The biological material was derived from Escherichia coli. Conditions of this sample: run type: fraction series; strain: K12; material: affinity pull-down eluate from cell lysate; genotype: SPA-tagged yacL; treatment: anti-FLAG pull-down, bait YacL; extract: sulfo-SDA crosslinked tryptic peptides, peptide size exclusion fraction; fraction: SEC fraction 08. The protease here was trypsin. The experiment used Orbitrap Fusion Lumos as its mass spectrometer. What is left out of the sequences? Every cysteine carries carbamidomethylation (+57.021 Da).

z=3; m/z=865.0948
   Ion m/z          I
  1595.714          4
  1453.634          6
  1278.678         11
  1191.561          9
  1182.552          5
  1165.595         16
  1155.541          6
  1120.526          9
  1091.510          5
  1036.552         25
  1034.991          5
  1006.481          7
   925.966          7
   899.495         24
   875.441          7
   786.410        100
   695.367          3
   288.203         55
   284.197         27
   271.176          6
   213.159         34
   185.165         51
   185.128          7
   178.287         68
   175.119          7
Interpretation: VIAAGNGCTDDLQLEHLPANTDIR
P(correct): 99%
Calculated monoisotopic mass: 2592.2602 Da
Explained intensity: 78%
Bond coverage: 12 of 23
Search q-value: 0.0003
Source protein: Cell shape-determining protein MreC (mreC, P16926)
Protein positions: 192-215
Observed mass: 2592.263 Da
Peak labels: 786.410 y_7, 288.203 y_2, 185.165 a_2, 213.159 b_2, 284.197 b_3, 1036.552 y_9, 899.495 y_8, 1165.595 y_10, 1278.678 y_11, 175.119 y_1, 875.441 y_15++, 925.966 y_16++, 185.128 internal IA, 1155.541 y_21++, 271.176 y_2-NH3, 1182.552 y_22-NH3++, 1091.510 y_19++